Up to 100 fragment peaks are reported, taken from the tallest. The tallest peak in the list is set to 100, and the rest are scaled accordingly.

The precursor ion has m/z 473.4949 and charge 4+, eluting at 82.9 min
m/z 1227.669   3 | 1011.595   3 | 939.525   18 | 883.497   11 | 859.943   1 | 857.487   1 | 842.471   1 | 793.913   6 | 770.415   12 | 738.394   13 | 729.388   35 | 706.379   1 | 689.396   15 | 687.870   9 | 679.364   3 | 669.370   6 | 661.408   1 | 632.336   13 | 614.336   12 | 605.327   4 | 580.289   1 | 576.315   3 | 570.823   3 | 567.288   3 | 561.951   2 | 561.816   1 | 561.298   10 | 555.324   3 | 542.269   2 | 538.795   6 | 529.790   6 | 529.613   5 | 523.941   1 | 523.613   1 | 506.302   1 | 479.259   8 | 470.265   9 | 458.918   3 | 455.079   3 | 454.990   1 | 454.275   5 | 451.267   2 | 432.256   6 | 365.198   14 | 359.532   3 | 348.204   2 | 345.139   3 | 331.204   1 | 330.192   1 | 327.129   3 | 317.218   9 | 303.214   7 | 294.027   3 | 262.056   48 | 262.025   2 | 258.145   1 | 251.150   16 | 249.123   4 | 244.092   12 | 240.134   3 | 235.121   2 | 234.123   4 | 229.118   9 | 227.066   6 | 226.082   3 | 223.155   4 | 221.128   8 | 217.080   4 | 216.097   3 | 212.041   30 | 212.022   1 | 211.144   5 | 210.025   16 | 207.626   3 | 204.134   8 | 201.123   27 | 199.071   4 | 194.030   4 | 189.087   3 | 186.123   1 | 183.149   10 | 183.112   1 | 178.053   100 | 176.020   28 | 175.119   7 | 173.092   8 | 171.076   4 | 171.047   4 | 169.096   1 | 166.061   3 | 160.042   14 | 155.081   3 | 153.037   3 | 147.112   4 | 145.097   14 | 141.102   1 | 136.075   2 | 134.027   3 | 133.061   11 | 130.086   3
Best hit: ATDQTFSEKLTNTHLGK
Conf.: near certain, 99%
Share of listed intensity explained: 25%
Backbone bonds with an ion: 14 of 16
Observed mass: 1889.950 Da
Residues whose order the peaks leave open: A1-T2, D3-Q4
Peak assignments:
729.388 → y13-H2O++
145.097 → a2+
738.394 → y13++
770.415 → y7+
614.336 → y11++
883.497 → y8+
317.218 → y3+
687.870 → y12++
204.134 → y2+
173.092 → b2+
793.913 → y14-NH3++
669.370 → y6+
454.275 → y4+
147.112 → y1+
605.327 → y11-H2O++
1011.595 → y9+
327.129 → internal TDQ-H2O
555.324 → y5+
1227.669 → y11+
130.086 → y1-NH3+
679.364 → y12-NH3++
155.081 → b2-H2O+
458.918 → y12+++
345.139 → internal TDQ
570.823 → y10++
506.302 → y9++
859.943 → y15++
561.816 → y10-H2O++
186.123 → y2-H2O+

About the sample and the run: The biological source of the sample is Drosophila melanogaster. Conditions of this sample: material: whole larvae lysate; extract: anti-Myc immunoprecipitation. Proteins were cut into peptides with trypsin. Instrument of acquisition: Q Exactive.